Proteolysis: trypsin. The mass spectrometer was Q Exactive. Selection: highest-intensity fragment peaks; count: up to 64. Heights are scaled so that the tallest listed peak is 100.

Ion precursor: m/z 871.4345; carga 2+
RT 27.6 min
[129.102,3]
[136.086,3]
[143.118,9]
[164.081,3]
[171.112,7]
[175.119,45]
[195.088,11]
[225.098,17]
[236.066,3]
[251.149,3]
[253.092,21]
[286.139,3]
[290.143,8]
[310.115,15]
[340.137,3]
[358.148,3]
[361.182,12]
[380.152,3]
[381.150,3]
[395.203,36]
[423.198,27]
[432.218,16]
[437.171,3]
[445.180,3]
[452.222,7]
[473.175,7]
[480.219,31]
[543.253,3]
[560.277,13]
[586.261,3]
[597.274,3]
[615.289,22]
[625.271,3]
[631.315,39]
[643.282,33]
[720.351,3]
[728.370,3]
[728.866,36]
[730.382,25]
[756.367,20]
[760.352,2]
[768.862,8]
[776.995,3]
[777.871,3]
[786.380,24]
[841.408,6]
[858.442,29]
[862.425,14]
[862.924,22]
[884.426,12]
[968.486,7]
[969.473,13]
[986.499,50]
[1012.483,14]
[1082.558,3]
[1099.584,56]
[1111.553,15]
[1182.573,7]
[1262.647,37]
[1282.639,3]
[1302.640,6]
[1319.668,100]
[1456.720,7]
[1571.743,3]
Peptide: AVDHGYLQQVAQAADR
Certainty: near certain, 99%
Other contenders: n/a
Calculated monoisotopic mass: 1740.8543 Da
Mass error: +0.1 ppm
Explained intensity: 94%
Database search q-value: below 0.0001
Neutral mass: 1740.854 Da
Order taken from the database: A1-V2
Peaks accounted for: 175.12 is y(1), 290.14 is y(2), 361.18 is y(3), 432.22 is y(4), 560.28 is y(5), 631.32 is y(6), 730.38 is y(7), 858.44 is y(8), 986.50 is y(9), 1099.58 is y(10), 1262.65 is y(11), 1319.67 is y(12), 1456.72 is y(13), 728.87 is y(13)^2, 1571.74 is y(14), 786.38 is y(14)^2, 171.11 is b(2), 286.14 is b(3), 423.20 is b(4), 480.22 is b(5), 643.28 is b(6), 756.37 is b(7), 884.43 is b(8), 1012.48 is b(9), 1111.55 is b(10), 543.25 is y(5)-NH3, 841.41 is y(8)-NH3, 968.49 is y(9)-H2O, 969.47 is y(9)-NH3, 1082.56 is y(10)-NH3, 1302.64 is y(12)-NH3, 720.35 is y(13)-NH3^2, 777.87 is y(14)-NH3^2, 625.27 is b(6)-H2O, 143.12 is a(2), 395.20 is a(4), 452.22 is a(5), 615.29 is a(6), 728.37 is a(7), 862.43 is parent-H2O^2, 862.92 is parent-NH3^2, 195.09 is internal-HG, 225.10 is internal-DH-CO, 253.09 is internal-DH, 310.12 is internal-DHG, 358.15 is internal-HGY, 473.18 is internal-DHGY